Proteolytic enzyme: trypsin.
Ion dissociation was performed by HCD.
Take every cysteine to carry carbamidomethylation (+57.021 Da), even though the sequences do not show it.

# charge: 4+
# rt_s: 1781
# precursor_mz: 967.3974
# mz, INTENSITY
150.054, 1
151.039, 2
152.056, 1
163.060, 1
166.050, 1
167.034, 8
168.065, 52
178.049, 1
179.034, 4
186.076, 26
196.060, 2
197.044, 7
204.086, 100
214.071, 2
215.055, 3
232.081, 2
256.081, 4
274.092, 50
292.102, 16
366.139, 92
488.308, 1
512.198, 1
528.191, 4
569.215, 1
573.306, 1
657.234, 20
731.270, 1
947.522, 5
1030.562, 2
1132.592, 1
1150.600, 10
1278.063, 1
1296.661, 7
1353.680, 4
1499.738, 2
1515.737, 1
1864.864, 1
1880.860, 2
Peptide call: N(+2919.04)MTLLVEK 0.90
Mods: an N-glycan of composition HexNAc6Hex6Fuc1NeuAc2 on N1
Bonds covered: 2 of 7
Stretches of unproven order: N1-L4, V6-K8
Fragment annotation:
| m/z | ion |
|---|---|
| 168.065 | ox HexNAc-2H2O |
| 186.076 | ox HexNAc-H2O |
| 204.086 | ox HexNAc |
| 274.092 | ox NeuAc-H2O |
| 292.102 | ox NeuAc |
| 366.139 | ox HexHexNAc |
| 488.308 | y4 |
| 512.198 | ox HexHexNAcFuc |
| 528.191 | ox Hex2HexNAc |
| 573.306 | b5 |
| 657.234 | ox HexHexNAcNeuAc |
| 947.522 | Y0 |
| 1150.600 | Y1 |
| 1296.661 | Y1+Fuc |
| 1353.680 | Y2 |
| 1499.738 | Y2+Fuc |
| 1515.737 | Y3 |